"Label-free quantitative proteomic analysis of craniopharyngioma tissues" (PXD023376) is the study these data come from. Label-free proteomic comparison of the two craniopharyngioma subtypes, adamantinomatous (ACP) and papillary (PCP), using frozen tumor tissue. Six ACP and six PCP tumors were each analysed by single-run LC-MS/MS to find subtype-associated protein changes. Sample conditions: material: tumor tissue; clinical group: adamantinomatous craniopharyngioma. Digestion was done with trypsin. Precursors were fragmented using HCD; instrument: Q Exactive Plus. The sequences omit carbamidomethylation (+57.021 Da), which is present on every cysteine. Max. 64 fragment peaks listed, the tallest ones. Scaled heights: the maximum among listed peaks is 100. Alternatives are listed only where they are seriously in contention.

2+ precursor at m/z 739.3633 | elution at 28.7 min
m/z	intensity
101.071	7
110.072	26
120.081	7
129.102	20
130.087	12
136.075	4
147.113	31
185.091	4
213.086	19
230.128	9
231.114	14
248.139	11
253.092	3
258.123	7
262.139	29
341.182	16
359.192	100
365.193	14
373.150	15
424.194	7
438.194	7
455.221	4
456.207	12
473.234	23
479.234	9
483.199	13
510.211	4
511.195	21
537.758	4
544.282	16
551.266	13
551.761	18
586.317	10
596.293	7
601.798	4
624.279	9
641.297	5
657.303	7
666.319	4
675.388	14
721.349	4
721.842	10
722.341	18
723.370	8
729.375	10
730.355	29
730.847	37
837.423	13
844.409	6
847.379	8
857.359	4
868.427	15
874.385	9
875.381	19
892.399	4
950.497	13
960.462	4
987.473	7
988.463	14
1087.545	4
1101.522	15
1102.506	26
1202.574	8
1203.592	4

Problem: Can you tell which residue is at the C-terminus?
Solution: Lysine, symbol K.

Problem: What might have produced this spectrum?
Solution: QFDHLNHLNPDK, firm

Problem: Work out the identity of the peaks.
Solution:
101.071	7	a1
110.072	26	immonium H
120.081	7	immonium F
129.102	20	y1-H2O
130.087	12	y1-NH3
136.075	4	?
147.113	31	y1
185.091	4	internal PD-CO
213.086	19	internal PD
230.128	9	?
231.114	14	?
248.139	11	a2
253.092	3	internal DH
258.123	7	b2-H2O
262.139	29	y2
341.182	16	y3-H2O
359.192	100	y3
365.193	14	internal HLN
373.150	15	b3-H2O
424.194	7	?
438.194	7	b7-NH3^2
455.221	4	y4-H2O
456.207	12	y4-NH3
473.234	23	y4
479.234	9	internal NHLN
483.199	13	?
510.211	4	b4-H2O
511.195	21	b4-NH3
537.758	4	?
544.282	16	y9^2
551.266	13	b9-H2O^2
551.761	18	b9-NH3^2
586.317	10	y5
596.293	7	?
601.798	4	y10^2
624.279	9	b5-NH3
641.297	5	b5
657.303	7	b11-H2O^2
666.319	4	b11^2
675.388	14	?
721.349	4	?
721.842	10	?
722.341	18	?
723.370	8	y6
729.375	10	?
730.355	29	parent-H2O^2
730.847	37	parent-NH3^2
837.423	13	y7
844.409	6	?
847.379	8	?
857.359	4	?
868.427	15	?
874.385	9	b7-H2O
875.381	19	b7-NH3
892.399	4	b7
950.497	13	y8
960.462	4	?
987.473	7	b8-H2O
988.463	14	b8-NH3
1087.545	4	y9
1101.522	15	b9-H2O
1102.506	26	b9-NH3
1202.574	8	y10
1203.592	4	?

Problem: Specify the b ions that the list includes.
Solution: b5, b7 and b11.

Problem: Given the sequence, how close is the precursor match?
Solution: The expected m/z is 739.3628, making the error +0.7 ppm.